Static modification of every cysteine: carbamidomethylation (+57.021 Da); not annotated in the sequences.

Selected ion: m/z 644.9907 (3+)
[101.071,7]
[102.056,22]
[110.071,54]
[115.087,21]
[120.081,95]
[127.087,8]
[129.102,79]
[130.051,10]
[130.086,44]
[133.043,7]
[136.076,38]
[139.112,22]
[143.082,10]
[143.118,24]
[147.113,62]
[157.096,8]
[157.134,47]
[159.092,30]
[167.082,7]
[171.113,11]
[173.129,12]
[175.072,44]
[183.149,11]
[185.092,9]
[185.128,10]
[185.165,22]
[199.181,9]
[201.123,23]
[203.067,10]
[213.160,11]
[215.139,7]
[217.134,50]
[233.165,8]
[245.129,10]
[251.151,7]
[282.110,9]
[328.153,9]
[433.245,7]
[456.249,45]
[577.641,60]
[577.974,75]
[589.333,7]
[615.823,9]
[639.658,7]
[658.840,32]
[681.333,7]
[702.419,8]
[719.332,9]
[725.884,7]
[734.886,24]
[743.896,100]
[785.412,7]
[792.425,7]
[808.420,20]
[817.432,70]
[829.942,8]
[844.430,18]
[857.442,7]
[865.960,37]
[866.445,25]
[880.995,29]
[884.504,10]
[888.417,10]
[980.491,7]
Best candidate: DSPFGLSFVRFHSPPDK (highly likely, 90%)
Precursor error: -1.4 ppm
Share of listed intensity explained: 67%
Bonds covered: 6 of 16
Protein: DNA repair protein XRCC1 (XRCC1, P18887)
Protein's organism: Homo sapiens
Residues the ladder does not order: D1-S2, G5-L6, S7-S13, P14-D16
Peak labels:
[101.071,7] <?>
[102.056,22] <?>
[110.071,54] <H immonium>
[115.087,21] <?>
[120.081,95] <F immonium>
[127.087,8] <?>
[129.102,79] <y(1)-H2O+>
[130.051,10] <?>
[130.086,44] <y(1)-NH3+>
[133.043,7] <?>
[136.076,38] <?>
[139.112,22] <?>
[143.082,10] <?>
[143.118,24] <int. GL-CO>
[147.113,62] <y(1)+>
[157.096,8] <int. SP-CO>
[157.134,47] <?>
[159.092,30] <?>
[167.082,7] <int. SP-H2O>
[171.113,11] <int. GL>
[173.129,12] <int. LS-CO>
[175.072,44] <a(2)+>
[183.149,11] <?>
[185.092,9] <int. SP>
[185.128,10] <?>
[185.165,22] <?>
[199.181,9] <?>
[201.123,23] <int. LS>
[203.067,10] <b(2)+>
[213.160,11] <?>
[215.139,7] <?>
[217.134,50] <int. PF-CO>
[233.165,8] <?>
[245.129,10] <int. PF>
[251.151,7] <?>
[282.110,9] <b(3)-H2O+>
[328.153,9] <?>
[433.245,7] <?>
[456.249,45] <y(4)+>
[577.641,60] <y(15)+++>
[577.974,75] <y(15)+++ M+1>
[589.333,7] <?>
[615.823,9] <?>
[639.658,7] <?>
[658.840,32] <y(11)++>
[681.333,7] <?>
[702.419,8] <?>
[719.332,9] <?>
[725.884,7] <?>
[734.886,24] <y(13)-H2O++>
[743.896,100] <y(13)++>
[785.412,7] <?>
[792.425,7] <?>
[808.420,20] <y(14)-H2O++>
[817.432,70] <y(14)++>
[829.942,8] <?>
[844.430,18] <?>
[857.442,7] <y(15)-NH3++>
[865.960,37] <y(15)++>
[866.445,25] <?>
[880.995,29] <?>
[884.504,10] <?>
[888.417,10] <?>
[980.491,7] <?>

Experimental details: Source organism: Homo sapiens. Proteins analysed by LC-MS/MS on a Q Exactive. Conditions of this sample: method: Q Exactive, LC-MS/MS. The proteins were cleaved with trypsin. Fragmentation | HCD.